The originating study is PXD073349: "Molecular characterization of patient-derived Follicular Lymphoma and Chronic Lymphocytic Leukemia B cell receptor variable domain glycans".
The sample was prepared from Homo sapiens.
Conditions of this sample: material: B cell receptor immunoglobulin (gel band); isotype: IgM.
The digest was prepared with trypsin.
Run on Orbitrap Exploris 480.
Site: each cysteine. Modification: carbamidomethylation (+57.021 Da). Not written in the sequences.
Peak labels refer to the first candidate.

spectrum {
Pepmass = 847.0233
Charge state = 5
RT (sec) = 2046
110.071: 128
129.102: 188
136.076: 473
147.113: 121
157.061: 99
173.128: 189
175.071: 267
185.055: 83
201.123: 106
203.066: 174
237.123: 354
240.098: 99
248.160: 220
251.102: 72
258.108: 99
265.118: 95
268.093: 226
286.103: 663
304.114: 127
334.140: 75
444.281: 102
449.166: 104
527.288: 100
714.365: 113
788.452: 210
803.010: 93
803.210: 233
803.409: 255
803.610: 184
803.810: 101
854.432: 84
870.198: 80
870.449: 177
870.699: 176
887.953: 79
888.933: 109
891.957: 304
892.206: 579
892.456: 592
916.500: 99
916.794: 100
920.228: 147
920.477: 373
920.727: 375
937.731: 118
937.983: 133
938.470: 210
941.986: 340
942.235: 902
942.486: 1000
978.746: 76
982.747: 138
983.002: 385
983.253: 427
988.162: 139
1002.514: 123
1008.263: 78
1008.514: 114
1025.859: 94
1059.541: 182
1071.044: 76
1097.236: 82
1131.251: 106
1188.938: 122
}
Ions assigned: y1 +K = 147.113 | y2 +T = 248.160 | y4 +PV = 444.281 | y8 = 788.452 | y10^2+ +HQ = 527.288 | y16^2+ = 888.933 | y17^2+ +V = 938.470 | y18^2+ +K = 1002.514 | y19^2+ +H = 1071.044 | y19^3+ = 714.365 | y22^3+ +YEK = 854.432 | y26^3+ = 988.162 | y27^3+ +L = 1025.859 | y28^3+ +T = 1059.541 | y29^3+ +L = 1097.236 | y32^3+ +SST = 1188.938 | b2 +DS = 203.066 | b3 +T = 304.114 | y1-H2O = 129.102 | b2-H2O = 185.055 | b3-H2O = 286.103 | b4-H2O = 449.166 | a2 = 175.071 | immonium H = 110.071 | immonium Y = 136.076
Possible identities:
1. DSTYSLSSTLTLSKADYEKHKVYACEVTHQGLSSPVTK: 90%
Chemical formula: C184H292N48O64S
Theoretical neutral mass: 4230.0791 Da
Precursor error: +0.2 ppm
Intensity explained: 32%
Bond coverage: 17 of 37
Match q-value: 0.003
Measured neutral mass: 4230.080 Da